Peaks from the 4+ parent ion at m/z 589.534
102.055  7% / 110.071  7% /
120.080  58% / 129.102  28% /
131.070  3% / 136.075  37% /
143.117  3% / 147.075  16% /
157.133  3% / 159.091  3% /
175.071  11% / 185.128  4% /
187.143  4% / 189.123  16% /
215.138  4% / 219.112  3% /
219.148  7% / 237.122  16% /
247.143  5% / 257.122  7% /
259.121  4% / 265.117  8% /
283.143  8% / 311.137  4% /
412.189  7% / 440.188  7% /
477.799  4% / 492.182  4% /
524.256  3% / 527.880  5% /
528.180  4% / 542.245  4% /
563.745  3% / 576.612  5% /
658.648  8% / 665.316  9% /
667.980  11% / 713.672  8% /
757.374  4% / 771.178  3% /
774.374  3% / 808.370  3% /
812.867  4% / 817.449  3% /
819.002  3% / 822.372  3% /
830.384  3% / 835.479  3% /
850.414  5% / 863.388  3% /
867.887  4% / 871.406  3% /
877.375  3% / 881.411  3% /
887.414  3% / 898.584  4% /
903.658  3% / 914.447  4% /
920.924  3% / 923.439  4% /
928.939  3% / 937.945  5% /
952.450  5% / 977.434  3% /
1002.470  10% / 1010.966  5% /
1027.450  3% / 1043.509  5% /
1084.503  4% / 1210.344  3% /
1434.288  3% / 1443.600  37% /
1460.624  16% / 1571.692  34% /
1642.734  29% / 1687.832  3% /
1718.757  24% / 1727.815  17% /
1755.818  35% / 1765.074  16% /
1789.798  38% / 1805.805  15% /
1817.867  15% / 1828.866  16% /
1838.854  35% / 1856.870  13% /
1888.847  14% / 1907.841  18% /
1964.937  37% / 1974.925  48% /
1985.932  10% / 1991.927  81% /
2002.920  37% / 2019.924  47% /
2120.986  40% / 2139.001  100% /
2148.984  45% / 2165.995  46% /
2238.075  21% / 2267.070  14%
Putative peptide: SSGAHGEEGSARMWKALTYFVA - fairly confident, 90%
Share of listed intensity explained: 41%
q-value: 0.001
Protein match: Cytochrome c oxidase subunit 6A1, mitochondrial (COX6A1, P13182)
Residues: 25-46
Protein's organism: Bos taurus
Precursor neutral mass: 2354.107 Da
What each peak is: 1991.927 = a19, 120.080 = immonium F, 2019.924 = b19, 2148.984 = b20-H2O, 136.075 = immonium Y, 1443.600 = b14, 1838.854 = b18-H2O, 1755.818 = b17, 1571.692 = b15, 1642.734 = b16, 1727.815 = a17, 147.075 = a2, 1828.866 = a18, 189.123 = y2, 1856.870 = b18, 175.071 = b2, 412.189 = a5, 440.188 = b5, 102.055 = immonium E, 110.071 = immonium H, 812.867 = b16-H2O²⁺, 563.745 = b12²⁺, 928.939 = b18²⁺, 159.091 = immonium W

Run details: Species of origin: Bos taurus. These are peptides measured without any protease digest.